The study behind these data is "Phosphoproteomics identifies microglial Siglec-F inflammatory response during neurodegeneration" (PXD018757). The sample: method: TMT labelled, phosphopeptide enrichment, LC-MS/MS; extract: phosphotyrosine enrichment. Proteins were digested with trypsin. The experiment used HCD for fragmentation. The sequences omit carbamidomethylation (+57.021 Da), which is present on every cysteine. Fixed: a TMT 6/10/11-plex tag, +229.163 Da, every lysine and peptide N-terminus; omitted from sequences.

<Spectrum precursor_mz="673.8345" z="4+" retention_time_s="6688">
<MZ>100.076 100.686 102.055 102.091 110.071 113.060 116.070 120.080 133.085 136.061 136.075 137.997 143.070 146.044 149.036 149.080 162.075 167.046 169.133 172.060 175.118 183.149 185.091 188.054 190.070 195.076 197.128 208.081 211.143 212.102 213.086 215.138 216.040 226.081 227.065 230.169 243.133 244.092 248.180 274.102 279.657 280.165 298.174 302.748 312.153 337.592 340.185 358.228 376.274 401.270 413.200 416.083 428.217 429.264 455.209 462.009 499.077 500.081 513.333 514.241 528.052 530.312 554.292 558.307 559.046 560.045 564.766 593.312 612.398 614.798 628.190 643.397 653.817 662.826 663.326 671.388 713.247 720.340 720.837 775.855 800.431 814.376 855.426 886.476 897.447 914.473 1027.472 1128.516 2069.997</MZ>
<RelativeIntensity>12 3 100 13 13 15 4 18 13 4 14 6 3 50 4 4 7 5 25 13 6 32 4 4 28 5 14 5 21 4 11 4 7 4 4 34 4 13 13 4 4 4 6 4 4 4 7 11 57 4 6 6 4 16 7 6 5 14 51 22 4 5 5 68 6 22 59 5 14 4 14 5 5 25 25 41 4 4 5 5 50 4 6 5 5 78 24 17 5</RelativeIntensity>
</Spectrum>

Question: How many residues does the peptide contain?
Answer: Number of residues: 19.

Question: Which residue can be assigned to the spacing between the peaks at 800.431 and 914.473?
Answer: The gap is 114.042, which matches asparagine (N), residue mass 114.043.

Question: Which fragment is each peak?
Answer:
376.274 → y1 +K
513.333 → y2 +H
612.398 → y3 +V
855.426 → y4 +Y(ph)
428.217 → y4^2
1027.472 → y6 +GD
514.241 → y6^2
1128.516 → y7 +T
564.766 → y7^2
662.826 → y9^2 +PV
720.340 → y10^2 +D
358.228 → b1 +Q
429.264 → b2 +A
558.307 → b3 +E
671.388 → b4 +I
800.431 → b5 +E
914.473 → b6 +N
653.817 → y9-H2O^2
775.855 → y11-H2O^2
897.447 → b6-NH3
401.270 → a2
530.312 → a3
643.397 → a4
886.476 → a6
169.133 → int PV-CO
183.149 → int PL-CO
185.091 → int DP-CO
197.128 → int PV
211.143 → int PL
212.102 → int NP
213.086 → int DP
215.138 → int EI-CO
226.081 → int EN-H2O
243.133 → int EI
244.092 → int EN
274.102 → int TGD
280.165 → int PVT-H2O
298.174 → int PVT
312.153 → int DPV
340.185 → int PLE
413.200 → int DPVT
416.083 → int GDY(ph)
455.209 → int PLED
713.247 → int PVTGDY(ph)
102.055 → immonium E
110.071 → immonium H
136.075 → immonium Y
216.040 → immonium Y(ph)
230.169 → whole tag
663.326 → y9^2 isotope
720.837 → y10^2 isotope

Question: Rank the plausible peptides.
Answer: QAEIENPLEDPVTGDY(ph)VHK - 99%

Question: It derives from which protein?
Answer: V-type proton ATPase 116 kDa subunit a 1 (Atp6v0a1, Q9Z1G4), residues 206 to 224.

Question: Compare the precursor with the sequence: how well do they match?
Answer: The calculated value is m/z 673.8372, and the resulting error is -4.1 ppm.

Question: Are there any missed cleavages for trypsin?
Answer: None were missed.

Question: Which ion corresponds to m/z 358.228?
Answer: The signal at m/z 358.228 is annotated b1: the first residue (Q), charge 1+.